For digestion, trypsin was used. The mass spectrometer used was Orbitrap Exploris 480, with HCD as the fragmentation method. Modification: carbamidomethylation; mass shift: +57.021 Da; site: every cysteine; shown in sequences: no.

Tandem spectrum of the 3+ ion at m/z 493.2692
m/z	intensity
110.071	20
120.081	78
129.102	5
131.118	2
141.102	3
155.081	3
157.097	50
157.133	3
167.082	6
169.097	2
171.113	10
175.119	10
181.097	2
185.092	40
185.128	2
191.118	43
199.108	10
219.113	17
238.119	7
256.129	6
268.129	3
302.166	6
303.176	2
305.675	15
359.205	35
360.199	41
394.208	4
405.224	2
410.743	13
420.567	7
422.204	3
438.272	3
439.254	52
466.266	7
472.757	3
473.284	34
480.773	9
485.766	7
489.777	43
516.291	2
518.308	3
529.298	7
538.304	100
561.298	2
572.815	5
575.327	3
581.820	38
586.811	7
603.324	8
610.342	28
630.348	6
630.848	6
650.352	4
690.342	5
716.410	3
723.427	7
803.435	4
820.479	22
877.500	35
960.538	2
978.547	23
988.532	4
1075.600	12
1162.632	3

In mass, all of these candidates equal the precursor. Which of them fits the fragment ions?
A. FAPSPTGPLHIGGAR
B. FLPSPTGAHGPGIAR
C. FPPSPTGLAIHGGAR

A, which is FAPSPTGPLHIGGAR.

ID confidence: 99%
What each peak is: 175.119 = y1; 303.176 = y3; 360.199 = y4; 473.284 = y5; 610.342 = y6; 305.675 = y6²⁺; 723.427 = y7; 820.479 = y8; 410.743 = y8²⁺; 877.500 = y9; 439.254 = y9²⁺; 978.547 = y10; 489.777 = y10²⁺; 1075.600 = y11; 538.304 = y11²⁺; 1162.632 = y12; 581.820 = y12²⁺; 630.348 = y13²⁺; 420.567 = y13³⁺; 219.113 = b2; 960.538 = y10-H2O; 480.773 = y10-H2O²⁺; 529.298 = y11-H2O²⁺; 572.815 = y12-H2O²⁺; 191.118 = a2; 141.102 = internal AP-CO; 155.081 = internal GP; 157.097 = internal PS-CO; 167.082 = internal PS-H2O; 169.097 = internal AP; 171.113 = internal IG; 181.097 = internal PT-H2O; 185.092 = internal PS; 199.108 = internal PT; 238.119 = internal APS-H2O; 256.129 = internal APS; 405.224 = internal GPLH; 466.266 = internal PTGPL; 518.308 = internal PLHIG; 575.327 = internal PLHIGG; 603.324 = internal PTGPLH; 110.071 = immonium H; 120.081 = immonium F; 630.848 = y13²⁺ isotope